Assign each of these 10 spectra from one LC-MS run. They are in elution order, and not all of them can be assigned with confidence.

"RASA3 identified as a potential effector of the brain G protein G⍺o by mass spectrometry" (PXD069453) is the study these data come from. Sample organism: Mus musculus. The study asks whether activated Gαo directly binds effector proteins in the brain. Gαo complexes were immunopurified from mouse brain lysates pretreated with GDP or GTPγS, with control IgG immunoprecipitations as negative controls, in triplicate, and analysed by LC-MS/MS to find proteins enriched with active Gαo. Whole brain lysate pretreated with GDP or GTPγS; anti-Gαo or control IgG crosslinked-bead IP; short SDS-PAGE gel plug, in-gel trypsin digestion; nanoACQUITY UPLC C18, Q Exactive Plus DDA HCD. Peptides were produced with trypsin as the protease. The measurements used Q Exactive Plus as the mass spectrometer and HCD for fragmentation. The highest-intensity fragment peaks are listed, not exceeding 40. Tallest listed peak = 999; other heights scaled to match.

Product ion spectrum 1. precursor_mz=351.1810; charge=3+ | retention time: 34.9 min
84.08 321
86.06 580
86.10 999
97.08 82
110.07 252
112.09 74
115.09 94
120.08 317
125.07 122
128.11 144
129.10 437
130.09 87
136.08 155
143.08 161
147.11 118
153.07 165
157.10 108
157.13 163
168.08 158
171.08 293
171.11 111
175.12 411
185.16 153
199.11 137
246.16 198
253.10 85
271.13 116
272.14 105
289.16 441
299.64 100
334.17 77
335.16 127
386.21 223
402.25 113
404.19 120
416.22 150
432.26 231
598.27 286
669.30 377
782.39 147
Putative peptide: (ac)-AGVLAGHDNR
Confidence: 85%
Competing matches: something unlisted [15%]
Modifications: acetylation on the N-terminus
Chemical formula: C43H70N16O15
Monoisotopic mass: 1050.5207 Da
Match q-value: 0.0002
Stretches of unproven order: A1-G2
Matched peaks: 86.06: a1, 86.10: imm. L/I, 110.07: imm. H, 112.09: imm. R-NH3, 129.10: internal-GV-CO, 143.08: a2, 153.07: b2-H2O, 157.10: internal-GV, 171.08: b2, 175.12: y1, 271.13: y4^2, 272.14: y2-NH3, 289.16: y2, 299.64: y5^2, 335.16: y6^2, 404.19: y3, 598.27: y5, 669.30: y6, 782.39: y7

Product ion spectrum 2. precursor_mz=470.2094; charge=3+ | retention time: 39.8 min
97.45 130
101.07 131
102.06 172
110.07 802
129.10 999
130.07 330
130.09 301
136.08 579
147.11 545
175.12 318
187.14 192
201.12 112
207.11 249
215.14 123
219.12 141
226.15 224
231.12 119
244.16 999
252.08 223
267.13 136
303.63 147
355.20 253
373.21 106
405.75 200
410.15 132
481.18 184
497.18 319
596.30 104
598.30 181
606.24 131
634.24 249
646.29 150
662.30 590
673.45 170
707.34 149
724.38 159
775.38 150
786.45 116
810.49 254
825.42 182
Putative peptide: (+26)-MHDSHLSSDEPK
Confidence: 85%
Competing matches: something unlisted [15%]
Modifications: an acetaldehyde adduct on the N-terminus
Monoisotopic mass: 1407.6089 Da
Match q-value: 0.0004
Protein match: Excitatory amino acid transporter 2 (Slc1a2, P43006)
Stretches of unproven order: M1-D3, S7-D9
Matched peaks: 102.06: imm. E, 110.07: imm. H, 129.10: y1-H2O, 130.07: a1, 130.09: y1-NH3, 147.11: y1, 201.12: internal-LS, 226.15: y2-H2O, 244.16: y2, 267.13: a2, 355.20: y3-H2O, 373.21: y3, 410.15: b3, 497.18: b4, 606.24: a5, 634.24: b5, 662.30: y6, 775.38: y7

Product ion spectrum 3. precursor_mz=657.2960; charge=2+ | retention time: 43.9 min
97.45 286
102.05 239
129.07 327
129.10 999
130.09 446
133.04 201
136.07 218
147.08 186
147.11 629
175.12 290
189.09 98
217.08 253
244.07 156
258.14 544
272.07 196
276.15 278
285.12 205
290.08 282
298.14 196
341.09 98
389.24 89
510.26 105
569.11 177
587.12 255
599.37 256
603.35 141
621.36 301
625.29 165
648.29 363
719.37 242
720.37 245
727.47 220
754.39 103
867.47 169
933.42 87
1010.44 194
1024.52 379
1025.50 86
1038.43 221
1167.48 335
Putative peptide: EC(cam)C(cam)DKPLLEK with a sodium ion in place of a proton (+21.982 Da); the site is not settled
Confidence: 90%
Protein match: Albumin (ALB, P02769)
Matched peaks: 102.05: a1, 129.10: y1-H2O, 130.09: y1-NH3, 133.04: imm. C(cam), 147.11: y1, 258.14: y2-H2O, 272.07: b2-H2O, 276.15: y2, 290.08: b2, 389.24: y3, 569.11: b4-H2O, 587.12: b4, 599.37: y5, 648.29: prec-H2O^2, 727.47: y6, 1010.44: a8, 1038.43: b8, 1167.48: b9

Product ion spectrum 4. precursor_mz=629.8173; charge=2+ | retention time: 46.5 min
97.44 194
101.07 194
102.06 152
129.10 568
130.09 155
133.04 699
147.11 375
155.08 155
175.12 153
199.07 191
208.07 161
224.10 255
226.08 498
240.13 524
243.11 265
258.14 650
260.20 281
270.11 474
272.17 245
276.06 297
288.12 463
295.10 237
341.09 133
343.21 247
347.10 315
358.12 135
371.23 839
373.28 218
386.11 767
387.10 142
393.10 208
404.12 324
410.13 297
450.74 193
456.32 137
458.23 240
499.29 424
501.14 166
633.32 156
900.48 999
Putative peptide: ESAAPGLN(deam)ATAQK
Confidence: 60%
Competing matches: ESAAPGLNATAQ(deam)K [25%]; something unlisted [15%]
The doubt is over which residue is modified.
Protein match: G protein-regulated inducer of neurite outgrowth 3 (Gprin3, Q8BWS5)
Matched peaks (first sequence): 101.07: imm. Q, 102.06: a1, 129.10: y1-H2O, 130.09: y1-NH3, 147.11: y1, 199.07: b2-H2O, 240.13: internal-AAP, 258.14: y2-NH3, 270.11: b3-H2O, 288.12: b3, 450.74: y9^2, 633.32: y6, 900.48: y9

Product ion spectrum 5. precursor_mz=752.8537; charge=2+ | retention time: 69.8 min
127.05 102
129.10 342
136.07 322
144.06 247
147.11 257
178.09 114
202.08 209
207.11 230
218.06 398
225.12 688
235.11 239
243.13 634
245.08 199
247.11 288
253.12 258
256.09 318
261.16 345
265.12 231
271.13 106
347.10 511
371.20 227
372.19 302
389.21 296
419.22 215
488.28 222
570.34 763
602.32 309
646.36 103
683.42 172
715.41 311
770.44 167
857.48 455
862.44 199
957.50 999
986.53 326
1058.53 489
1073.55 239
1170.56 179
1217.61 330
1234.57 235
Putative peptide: (ac)-EVDEQM(ox)LNVQNK
Confidence: 75%
Competing matches: something unlisted [25%]
Matched peaks: 129.10: y1-H2O, 144.06: a1, 147.11: y1, 243.13: a2, 253.12: b2-H2O, 261.16: y2, 271.13: b2, 371.20: y3-H2O, 372.19: y3-NH3, 389.21: y3, 488.28: y4, 602.32: y5, 715.41: y6, 862.44: y7, 1234.57: y10

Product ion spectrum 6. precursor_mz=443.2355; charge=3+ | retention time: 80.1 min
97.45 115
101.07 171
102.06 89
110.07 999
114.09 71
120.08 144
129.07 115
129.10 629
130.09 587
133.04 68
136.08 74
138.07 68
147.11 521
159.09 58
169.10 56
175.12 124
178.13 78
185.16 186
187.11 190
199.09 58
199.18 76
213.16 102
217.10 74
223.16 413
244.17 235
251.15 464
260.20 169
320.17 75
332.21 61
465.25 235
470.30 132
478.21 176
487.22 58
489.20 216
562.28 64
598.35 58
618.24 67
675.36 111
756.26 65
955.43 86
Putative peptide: HLVDEPQNLIK plus a sodium ion in place of a proton (+21.982 Da), site not determined
Confidence: 90%
Protein match: Albumin (ALB, P02769)
Matched peaks: 101.07: imm. Q, 110.07: imm. H, 129.10: y1-H2O, 130.09: y1-NH3, 147.11: y1, 185.16: internal-LV-CO, 213.16: internal-LV, 223.16: a2, 244.17: y4^2, 251.15: b2, 260.20: y2, 332.21: b3-H2O, 465.25: b4, 470.30: y4-NH3, 478.21: b8^2, 598.35: y5-NH3

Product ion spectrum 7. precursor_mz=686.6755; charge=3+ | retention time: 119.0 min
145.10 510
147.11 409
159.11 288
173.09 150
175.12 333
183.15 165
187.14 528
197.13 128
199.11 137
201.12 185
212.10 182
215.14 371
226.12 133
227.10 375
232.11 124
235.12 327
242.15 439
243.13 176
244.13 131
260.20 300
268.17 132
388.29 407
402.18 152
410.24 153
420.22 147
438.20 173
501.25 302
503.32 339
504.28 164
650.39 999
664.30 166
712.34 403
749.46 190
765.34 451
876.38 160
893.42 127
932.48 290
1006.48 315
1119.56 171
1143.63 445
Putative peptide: LQC(cam)VPNPELLQTEDC(cam)LK isolated at M+1
Confidence: 99%
Modifications: carbamidomethylation on C3 and carbamidomethylation on C15
Chemical formula: C87H145N23O30S2
Monoisotopic mass: 2055.9969 Da
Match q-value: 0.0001
Protein match: Protein VAC14 homolog (Vac14, Q80WQ2)
Stretches of unproven order: L1-Q2, P5-N6, P7-E8, L10-Q11, E13-D14
Matched peaks: 147.11: y1, 242.15: b2, 260.20: y2, 402.18: b3, 420.22: y3, 438.20: y7-H2O^2, 501.25: b4, 664.30: y5, 712.34: b6, 765.34: y6, 876.38: y7-NH3, 1006.48: y8, 1119.56: y9

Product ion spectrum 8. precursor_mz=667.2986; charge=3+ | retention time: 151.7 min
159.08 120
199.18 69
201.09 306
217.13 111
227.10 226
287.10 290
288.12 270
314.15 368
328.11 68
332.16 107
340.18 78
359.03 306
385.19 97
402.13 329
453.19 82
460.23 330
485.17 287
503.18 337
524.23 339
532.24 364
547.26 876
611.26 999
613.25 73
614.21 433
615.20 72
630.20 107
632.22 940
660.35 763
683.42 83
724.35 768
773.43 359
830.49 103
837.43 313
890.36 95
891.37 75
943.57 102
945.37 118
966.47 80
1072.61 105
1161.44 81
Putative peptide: (+26)-MEDTEPFSAELLSAMM(ox)R
Confidence: 50%
Competing matches: (+26)-MEDTEPFSAELLSAM(ox)MR [40%]
The doubt is over which residue is modified.
Protein match: Guanine nucleotide-binding protein G(o) subunit alpha (Gnao1, P18872)
Matched peaks (first sequence): 159.08: internal-SA, 201.09: internal-AE, 227.10: y3^2, 287.10: b2, 288.12: internal-SAE, 314.15: internal-PFS-H2O, 332.16: internal-PFS, 402.13: b3, 453.19: y3, 460.23: y4-CH4SO, 485.17: b4-H2O, 503.18: b4, 524.23: y4, 532.24: internal-PFSAE, 547.26: y5-CH4SO, 611.26: y5, 614.21: b5-H2O, 632.22: b5, 660.35: y6-CH4SO, 724.35: y6, 773.43: y7-CH4SO, 837.43: y7, 945.37: b8-H2O, 966.47: y8

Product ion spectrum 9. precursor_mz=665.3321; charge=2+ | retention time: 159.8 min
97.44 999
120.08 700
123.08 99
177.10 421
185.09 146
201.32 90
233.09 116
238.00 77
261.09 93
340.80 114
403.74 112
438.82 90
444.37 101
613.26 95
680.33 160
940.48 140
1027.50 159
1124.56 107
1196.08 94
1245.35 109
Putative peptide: GFPSFISDMLSK isolated at M+1
Confidence: 90%
Modifications: none
Chemical formula: C61H93N13O18S
Monoisotopic mass: 1327.6482 Da
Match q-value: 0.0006
Protein match: Protein DOP1A (Dop1a, Q8BL99)
Stretches of unproven order: G1-F2, F5-I6, S7-K12
Matched peaks: 120.08: imm. F, 177.10: a2, 185.09: internal-PS, 680.33: y6, 940.48: y8, 1027.50: y9, 1124.56: y10

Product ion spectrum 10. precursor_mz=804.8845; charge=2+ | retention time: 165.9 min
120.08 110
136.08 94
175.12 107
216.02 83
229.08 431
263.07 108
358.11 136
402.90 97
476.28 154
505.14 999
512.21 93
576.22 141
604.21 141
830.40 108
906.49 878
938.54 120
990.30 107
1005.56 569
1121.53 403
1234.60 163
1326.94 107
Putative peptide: C(pyrocam)VDM(ox)VVSELTSTIR
Confidence: 40%
Competing matches: something unlisted [60%]
Matched peaks: 175.12: y1, 263.07: internal-DM(ox), 358.11: b3, 476.28: y4, 505.14: b4, 576.22: a5, 604.21: b5, 906.49: y8, 1005.56: y9